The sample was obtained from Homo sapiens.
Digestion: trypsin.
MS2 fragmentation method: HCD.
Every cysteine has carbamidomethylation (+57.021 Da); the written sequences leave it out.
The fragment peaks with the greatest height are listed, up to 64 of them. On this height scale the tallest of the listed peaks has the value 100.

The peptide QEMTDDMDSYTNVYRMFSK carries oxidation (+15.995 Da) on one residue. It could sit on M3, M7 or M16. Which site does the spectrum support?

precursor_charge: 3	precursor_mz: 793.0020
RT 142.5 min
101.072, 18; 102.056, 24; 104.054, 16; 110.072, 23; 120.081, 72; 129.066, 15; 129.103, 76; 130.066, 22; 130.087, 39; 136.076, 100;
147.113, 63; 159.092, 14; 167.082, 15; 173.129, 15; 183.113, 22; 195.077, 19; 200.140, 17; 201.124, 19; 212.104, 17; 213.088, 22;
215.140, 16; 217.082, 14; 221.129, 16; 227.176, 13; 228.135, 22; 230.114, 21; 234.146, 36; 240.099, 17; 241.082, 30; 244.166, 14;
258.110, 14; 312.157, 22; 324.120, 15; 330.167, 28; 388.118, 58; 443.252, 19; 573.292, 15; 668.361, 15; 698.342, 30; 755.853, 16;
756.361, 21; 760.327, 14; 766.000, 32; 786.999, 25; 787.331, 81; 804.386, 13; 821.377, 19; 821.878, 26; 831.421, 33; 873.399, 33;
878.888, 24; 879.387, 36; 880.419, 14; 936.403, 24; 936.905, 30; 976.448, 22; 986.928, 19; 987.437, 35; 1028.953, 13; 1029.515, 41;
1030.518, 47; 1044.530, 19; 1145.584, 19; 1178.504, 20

The modification is on M3: QEM[+15.9949]TDDMDSYTNVYRMFSK. Looking at y14 2+ at 878.888, y15 2+ at 936.403 and y16 2+ at 986.928, the match is with M3, not with M7. It is M3, and not M16, that fits y11 2+ at 698.342, y6 at 831.421 and y14 2+ at 878.888.

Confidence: secure
What each peak is: 147.113 [y1], 234.146 [y2], 668.361 [y5], 831.421 [y6], 1044.530 [y8], 1145.584 [y9], 573.292 [y9 2+], 698.342 [y11 2+], 755.853 [y12 2+], 821.377 [y13 2+], 878.888 [y14 2+], 936.403 [y15 2+], 986.928 [y16 2+], 258.110 [b2], 129.103 [y1-H2O], 130.087 [y1-NH3], 240.099 [b2-H2O], 241.082 [b2-NH3], 388.118 [b3-NH3], 101.072 [a1], 230.114 [a2], 786.999 [precursor-H2O 3+], 787.331 [precursor-NH3 3+], 217.082 [internal-TD], 102.056 [imm E], 104.054 [imm M], 120.081 [imm F], 136.076 [imm Y], 756.361 [y12 2+ M+1], 821.878 [y13 2+ M+1], 879.387 [y14 2+ M+1], 936.905 [y15 2+ M+1], 987.437 [y16 2+ M+1]